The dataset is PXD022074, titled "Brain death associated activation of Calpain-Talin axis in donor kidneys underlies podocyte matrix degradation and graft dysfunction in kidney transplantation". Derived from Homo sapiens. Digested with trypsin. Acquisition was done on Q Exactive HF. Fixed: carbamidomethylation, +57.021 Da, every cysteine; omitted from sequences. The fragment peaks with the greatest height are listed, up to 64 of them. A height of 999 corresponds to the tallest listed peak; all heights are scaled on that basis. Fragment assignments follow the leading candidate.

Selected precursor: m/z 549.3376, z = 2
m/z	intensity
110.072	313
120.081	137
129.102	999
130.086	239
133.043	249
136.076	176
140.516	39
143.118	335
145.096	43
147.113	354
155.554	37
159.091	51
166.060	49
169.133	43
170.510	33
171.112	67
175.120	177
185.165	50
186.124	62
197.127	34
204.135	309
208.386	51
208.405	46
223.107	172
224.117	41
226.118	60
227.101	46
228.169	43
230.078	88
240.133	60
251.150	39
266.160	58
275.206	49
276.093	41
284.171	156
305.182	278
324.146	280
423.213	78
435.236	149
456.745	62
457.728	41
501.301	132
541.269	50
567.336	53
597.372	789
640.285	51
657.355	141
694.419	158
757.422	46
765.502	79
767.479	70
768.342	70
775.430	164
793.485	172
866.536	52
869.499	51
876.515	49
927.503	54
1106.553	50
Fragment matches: y1-H2O (129.102) | b5 (597.372) | y1 (147.113) | y2 (204.135) | y3 (305.182) | y1-NH3 (130.086) | b7 (793.485) | b6 (694.419) | y5 (501.301) | a7 (765.502) | y2-H2O (186.124) | a2 (185.165)
Suggested sequence: VIRLDPVTGK (prob. 99%)
Formula: C49H88N14O14 | Precursor mass error: +0.2 ppm | Intensity explained: 46% | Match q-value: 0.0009 | Source protein: Regucalcin (RGN, Q15493) | Measured neutral mass: 1096.661 Da